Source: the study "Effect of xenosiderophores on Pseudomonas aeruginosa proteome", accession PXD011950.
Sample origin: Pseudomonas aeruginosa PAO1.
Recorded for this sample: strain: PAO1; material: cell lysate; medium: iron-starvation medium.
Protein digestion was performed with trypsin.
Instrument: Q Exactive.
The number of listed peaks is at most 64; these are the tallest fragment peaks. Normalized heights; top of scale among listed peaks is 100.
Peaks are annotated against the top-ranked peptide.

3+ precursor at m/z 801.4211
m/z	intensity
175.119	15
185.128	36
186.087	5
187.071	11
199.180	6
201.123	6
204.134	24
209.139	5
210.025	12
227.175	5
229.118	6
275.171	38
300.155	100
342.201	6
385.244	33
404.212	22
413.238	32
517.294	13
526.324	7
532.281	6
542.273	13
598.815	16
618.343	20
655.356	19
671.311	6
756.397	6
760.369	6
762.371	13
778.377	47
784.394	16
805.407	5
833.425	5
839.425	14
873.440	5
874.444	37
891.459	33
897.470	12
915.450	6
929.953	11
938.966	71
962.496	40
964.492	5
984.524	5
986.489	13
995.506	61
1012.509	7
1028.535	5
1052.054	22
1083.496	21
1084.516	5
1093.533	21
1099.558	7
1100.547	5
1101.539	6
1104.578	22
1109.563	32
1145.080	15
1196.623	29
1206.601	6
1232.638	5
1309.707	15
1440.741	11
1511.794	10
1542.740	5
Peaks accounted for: 204.134 (y2 +GK), 275.171 (y3 +A), 404.212 (y4 +E), 517.294 (y5 +L), 618.343 (y6 +T), 778.377 (y7 +C(cam)), 891.459 (y8 +L), 962.496 (y9 +A), 1093.533 (y10 +M), 874.444 (y16^2), 938.966 (y17^2 +E), 995.506 (y18^2 +L), 1052.054 (y19^2 +L), 1109.563 (y20^2 +D), 1145.080 (y21^2 +A), 185.128 (b2 +LA), 300.155 (b3 +D), 413.238 (b4 +L), 526.324 (b5 +L), 1196.623 (b11), 598.815 (b11^2), 1309.707 (b12 +L), 1440.741 (b13 +M), 1511.794 (b14 +A), 756.397 (b14^2), 760.369 (y7-18), 873.440 (y8-18), 929.953 (y17-18^2), 1100.547 (y20-18^2), 385.244 (a4), 187.071 (int AD), 199.180 (int LL-28), 201.123 (int DL-28), 227.175 (int LL), 229.118 (int DL), 342.201 (int DLL)
Candidates:
  LADLLEAQRGELMALC(cam)TLEAGK	99%
Chemical formula: C102H176N28O34S2; Theoretical neutral mass: 2401.2345 Da; Share of listed intensity explained: 77%; Bonds covered: 16 of 21; Source protein: Bifunctional protein PutA (putA, Q9I5F6); Neutral mass: 2401.241 Da; Order taken from the database: A7-E11, G21-K22